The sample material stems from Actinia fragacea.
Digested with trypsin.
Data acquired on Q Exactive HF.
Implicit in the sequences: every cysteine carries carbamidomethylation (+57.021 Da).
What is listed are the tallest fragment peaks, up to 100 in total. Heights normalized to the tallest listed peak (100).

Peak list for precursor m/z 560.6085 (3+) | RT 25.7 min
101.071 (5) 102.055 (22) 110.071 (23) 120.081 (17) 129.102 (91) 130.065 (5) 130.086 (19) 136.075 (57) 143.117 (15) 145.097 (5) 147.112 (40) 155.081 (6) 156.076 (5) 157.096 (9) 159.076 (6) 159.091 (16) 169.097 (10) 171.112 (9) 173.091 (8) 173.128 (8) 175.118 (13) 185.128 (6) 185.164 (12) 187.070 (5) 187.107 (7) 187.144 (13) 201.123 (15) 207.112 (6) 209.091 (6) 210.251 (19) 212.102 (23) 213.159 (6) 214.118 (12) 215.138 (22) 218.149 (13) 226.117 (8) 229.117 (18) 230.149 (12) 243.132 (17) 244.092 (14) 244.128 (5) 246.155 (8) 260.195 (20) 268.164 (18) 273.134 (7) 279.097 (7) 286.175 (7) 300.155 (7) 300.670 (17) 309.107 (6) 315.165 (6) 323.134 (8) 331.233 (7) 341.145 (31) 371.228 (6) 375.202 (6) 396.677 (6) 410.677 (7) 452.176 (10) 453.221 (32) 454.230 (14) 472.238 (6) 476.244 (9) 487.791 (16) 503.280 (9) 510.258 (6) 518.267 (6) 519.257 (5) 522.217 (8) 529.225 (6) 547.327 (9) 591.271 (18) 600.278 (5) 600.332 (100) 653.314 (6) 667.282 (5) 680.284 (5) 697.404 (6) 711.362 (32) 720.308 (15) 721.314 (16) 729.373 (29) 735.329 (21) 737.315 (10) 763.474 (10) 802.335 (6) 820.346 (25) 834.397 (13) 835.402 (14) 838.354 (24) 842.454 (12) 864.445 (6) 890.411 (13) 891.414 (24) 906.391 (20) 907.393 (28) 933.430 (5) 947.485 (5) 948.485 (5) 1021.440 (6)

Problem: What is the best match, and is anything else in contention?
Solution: YDKDASGTIEPNELK
Posterior probability: 99%

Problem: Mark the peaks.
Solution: 102.06 (imm. E) | 129.10 (y1-H2O+) | 130.09 (y1-NH3+) | 136.08 (imm. Y) | 147.11 (y1+) | 260.20 (y2+) | 279.10 (b2+) | 300.67 (y5++) | 315.17 (internal KDA) | 323.13 (internal EPN-H2O) | 341.15 (internal EPN) | 371.23 (y3-H2O+) | 410.68 (b8-H2O++) | 454.23 (internal IEPN) | 503.28 (y4+) | 522.22 (b4+) | 600.33 (y5+) | 680.28 (b6+) | 711.36 (y6-H2O+) | 729.37 (y6+) | 820.35 (b8-H2O+) | 838.35 (b8+) | 842.45 (y7+) | 933.43 (b9-H2O+)

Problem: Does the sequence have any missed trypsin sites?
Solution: 1, C-terminal to K3.

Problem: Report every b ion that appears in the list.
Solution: b2, b4, b6 and b8.

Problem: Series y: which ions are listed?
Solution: y1, y2, y4, y5, y6 and y7.

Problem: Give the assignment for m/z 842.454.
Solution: The signal at m/z 842.454 corresponds to y7+, namely the last 7 residues (IEPNELK), charge 1+.